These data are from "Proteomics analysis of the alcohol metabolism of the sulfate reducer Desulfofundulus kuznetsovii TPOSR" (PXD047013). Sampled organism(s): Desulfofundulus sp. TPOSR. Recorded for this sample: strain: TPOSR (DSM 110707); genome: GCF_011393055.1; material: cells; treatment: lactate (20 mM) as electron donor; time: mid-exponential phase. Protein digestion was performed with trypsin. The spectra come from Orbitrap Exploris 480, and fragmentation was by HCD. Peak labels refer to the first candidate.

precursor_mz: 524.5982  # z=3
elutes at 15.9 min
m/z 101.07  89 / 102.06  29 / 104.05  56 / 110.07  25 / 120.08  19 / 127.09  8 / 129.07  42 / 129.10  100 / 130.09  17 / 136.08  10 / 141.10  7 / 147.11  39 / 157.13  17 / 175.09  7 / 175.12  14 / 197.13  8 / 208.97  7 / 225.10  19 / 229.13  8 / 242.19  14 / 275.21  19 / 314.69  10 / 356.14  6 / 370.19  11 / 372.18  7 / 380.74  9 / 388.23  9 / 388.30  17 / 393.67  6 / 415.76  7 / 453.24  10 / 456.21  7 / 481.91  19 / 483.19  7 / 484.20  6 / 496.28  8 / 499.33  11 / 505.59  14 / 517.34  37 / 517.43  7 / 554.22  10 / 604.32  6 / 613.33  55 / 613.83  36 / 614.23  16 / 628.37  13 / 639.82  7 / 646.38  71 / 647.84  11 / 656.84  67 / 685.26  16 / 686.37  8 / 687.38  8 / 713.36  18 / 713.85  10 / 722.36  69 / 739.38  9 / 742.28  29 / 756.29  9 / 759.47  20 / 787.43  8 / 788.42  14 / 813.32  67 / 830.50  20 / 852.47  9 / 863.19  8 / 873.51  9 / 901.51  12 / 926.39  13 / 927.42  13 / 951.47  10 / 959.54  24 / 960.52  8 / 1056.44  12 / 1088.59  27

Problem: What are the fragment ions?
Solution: {"a2+": 101.07, "immonium E": 102.06, "immonium M": 104.05, "immonium H": 110.07, "b2+": 129.07, "y1-H2O+": 129.10, "y1-NH3+": 130.09, "y1+": 147.11, "int. SH": 225.10, "int. LK": 242.19, "y2+": 275.21, "y5-H2O++": 314.69, "int. MSH": 356.14, "int. LEE": 372.18, "y3+": 388.30, "y7++": 415.76, "a5+": 456.21, "y12+++": 481.91, "int. SHEE": 483.19, "b5+": 484.20, "y4-H2O+": 499.33, "y13+++": 505.59, "y4+": 517.34, "y10-H2O++": 604.32, "y10++": 613.33, "y5-H2O+": 628.37, "y5+": 646.38, "y11-H2O++": 647.84, "y11++": 656.84, "y12-H2O++": 713.36, "y12-NH3++": 713.85, "y12++": 722.36, "b7+": 742.28, "y6+": 759.47, "b8+": 813.32, "y7+": 830.50, "b9+": 926.39, "y8+": 959.54, "y9+": 1088.59}

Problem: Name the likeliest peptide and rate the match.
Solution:
  GAMSHEEALEELKK, high